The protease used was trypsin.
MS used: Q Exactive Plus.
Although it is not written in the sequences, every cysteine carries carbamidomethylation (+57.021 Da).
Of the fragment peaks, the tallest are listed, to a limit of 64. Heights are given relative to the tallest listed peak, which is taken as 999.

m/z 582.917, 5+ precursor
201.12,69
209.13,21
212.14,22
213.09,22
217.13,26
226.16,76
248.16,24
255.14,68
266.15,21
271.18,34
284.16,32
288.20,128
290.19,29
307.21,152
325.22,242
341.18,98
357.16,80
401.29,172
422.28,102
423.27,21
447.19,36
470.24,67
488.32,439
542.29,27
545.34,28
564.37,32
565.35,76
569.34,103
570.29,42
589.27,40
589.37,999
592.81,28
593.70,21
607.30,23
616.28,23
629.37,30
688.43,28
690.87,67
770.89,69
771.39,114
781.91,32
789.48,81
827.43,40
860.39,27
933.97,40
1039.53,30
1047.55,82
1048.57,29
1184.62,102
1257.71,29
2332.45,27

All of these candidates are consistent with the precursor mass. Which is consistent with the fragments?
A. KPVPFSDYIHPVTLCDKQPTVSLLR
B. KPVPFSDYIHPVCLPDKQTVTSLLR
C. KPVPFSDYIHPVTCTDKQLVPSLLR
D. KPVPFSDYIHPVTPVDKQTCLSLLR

Answer: B
The counts of b and y ions that match are 13 for A, 19 for B, 12 for C and 12 for D.

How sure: 99%
Peaks accounted for:
- 201.12: TV internal
- 209.13: b2-NH3
- 213.09: PD internal
- 226.16: b2
- 271.18: y2-NH3
- 288.20: y2
- 307.21: b3-H2O
- 325.22: b3
- 341.18: PDK internal
- 357.16: PVC internal
- 401.29: y3
- 422.28: b4
- 447.19: PFSD internal
- 470.24: PVCL internal
- 488.32: y4
- 569.34: b5
- 570.29: PDKQT internal
- 589.37: y5
- 592.81: b10^2
- 629.37: y11^2
- 688.43: y6
- 690.87: b12^2
- 770.89: b13^2
- 771.39: b7
- 789.48: y7
- 827.43: b14^2
- 1047.55: b9
- 1184.62: b10
- 1257.71: y11